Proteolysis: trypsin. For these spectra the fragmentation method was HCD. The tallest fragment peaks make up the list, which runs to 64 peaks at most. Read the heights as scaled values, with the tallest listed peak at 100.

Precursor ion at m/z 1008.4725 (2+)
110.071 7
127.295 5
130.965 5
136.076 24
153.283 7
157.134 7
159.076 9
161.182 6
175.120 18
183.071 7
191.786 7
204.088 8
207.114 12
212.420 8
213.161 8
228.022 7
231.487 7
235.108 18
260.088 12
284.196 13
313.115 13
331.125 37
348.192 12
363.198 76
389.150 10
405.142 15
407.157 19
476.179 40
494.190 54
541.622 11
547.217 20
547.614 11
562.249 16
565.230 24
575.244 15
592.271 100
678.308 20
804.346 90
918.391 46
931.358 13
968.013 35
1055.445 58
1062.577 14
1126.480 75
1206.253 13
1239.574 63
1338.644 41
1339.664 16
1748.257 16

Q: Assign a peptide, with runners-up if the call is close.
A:
* ASGDYAIVIAHNPDNDTSR (confident, 99%)

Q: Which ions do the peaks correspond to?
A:
m/z 110.071: immonium H
m/z 136.076: immonium Y
m/z 159.076: b2
m/z 175.120: y1
m/z 207.114: int(YA-CO)
m/z 213.161: int(IV)
m/z 235.108: int(YA)
m/z 260.088: int(SGD)
m/z 284.196: int(AIV)
m/z 313.115: b4-H2O
m/z 331.125: b4
m/z 348.192: int(YAI)
m/z 363.198: y3
m/z 407.157: int(GDYA)
m/z 476.179: b5-H2O
m/z 494.190: b5
m/z 547.217: b6-H2O
m/z 565.230: b6
m/z 575.244: y5-NH3
m/z 592.271: y5
m/z 678.308: b7
m/z 804.346: y7
m/z 918.391: y8
m/z 1055.445: y9
m/z 1126.480: y10
m/z 1239.574: y11
m/z 1338.644: y12